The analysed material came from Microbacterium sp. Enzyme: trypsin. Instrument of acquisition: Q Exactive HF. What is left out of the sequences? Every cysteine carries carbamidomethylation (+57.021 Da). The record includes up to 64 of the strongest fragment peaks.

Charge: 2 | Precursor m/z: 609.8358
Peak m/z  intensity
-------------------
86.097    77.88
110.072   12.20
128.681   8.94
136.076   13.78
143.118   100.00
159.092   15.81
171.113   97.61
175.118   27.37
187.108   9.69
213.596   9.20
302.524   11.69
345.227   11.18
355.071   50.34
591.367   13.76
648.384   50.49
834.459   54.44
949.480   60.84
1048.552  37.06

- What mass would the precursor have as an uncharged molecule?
  With 1.00728 as the proton mass, (m/z − 1.00728) × 2 = 1217.657 Da.

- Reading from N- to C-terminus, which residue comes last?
  Arginine (R)

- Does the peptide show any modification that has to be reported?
  Negative.

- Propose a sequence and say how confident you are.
    AVVDWGFVGLR, very strong, 99%

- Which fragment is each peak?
  86.10 Imm-L/I | 143.12 a2 | 159.09 Imm-W | 171.11 b2 | 175.12 y1 | 345.23 y3 | 591.37 y5 | 648.38 y6 | 834.46 y7 | 949.48 y8 | 1048.55 y9

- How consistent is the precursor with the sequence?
  Expected m/z 609.8351; deviation +1.1 ppm.

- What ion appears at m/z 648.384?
  The peak at m/z 648.384 is y6: the last 6 residues (GFVGLR), charge 1+.